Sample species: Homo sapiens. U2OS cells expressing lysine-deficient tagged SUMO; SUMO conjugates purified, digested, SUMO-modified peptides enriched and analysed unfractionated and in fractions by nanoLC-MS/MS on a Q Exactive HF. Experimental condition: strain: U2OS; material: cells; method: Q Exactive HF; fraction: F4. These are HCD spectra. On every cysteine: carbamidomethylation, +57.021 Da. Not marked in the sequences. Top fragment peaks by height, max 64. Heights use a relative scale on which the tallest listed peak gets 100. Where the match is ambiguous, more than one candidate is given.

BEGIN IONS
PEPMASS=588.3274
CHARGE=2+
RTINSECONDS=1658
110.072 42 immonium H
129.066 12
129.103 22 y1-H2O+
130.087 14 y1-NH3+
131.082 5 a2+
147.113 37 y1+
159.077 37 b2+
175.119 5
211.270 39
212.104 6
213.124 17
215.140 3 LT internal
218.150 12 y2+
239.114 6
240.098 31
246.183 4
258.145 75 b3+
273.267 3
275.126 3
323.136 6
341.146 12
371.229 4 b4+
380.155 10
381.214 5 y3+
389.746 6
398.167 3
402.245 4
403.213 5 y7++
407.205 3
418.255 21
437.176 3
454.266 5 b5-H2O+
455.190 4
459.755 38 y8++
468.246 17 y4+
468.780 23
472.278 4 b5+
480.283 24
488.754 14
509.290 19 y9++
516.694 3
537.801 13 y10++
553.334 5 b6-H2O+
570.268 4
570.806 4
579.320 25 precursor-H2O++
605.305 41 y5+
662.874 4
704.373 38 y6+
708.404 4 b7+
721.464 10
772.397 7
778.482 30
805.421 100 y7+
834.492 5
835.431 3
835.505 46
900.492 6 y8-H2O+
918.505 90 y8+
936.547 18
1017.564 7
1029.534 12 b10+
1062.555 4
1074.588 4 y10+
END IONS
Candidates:
1. TGVLTVHSYAK, probability 99%
Chemical formula: C53H86N14O16
Error: +4.8 ppm
Matched intensity: 63%
Bond coverage: 10 of 10
Order not shown by the fragments: none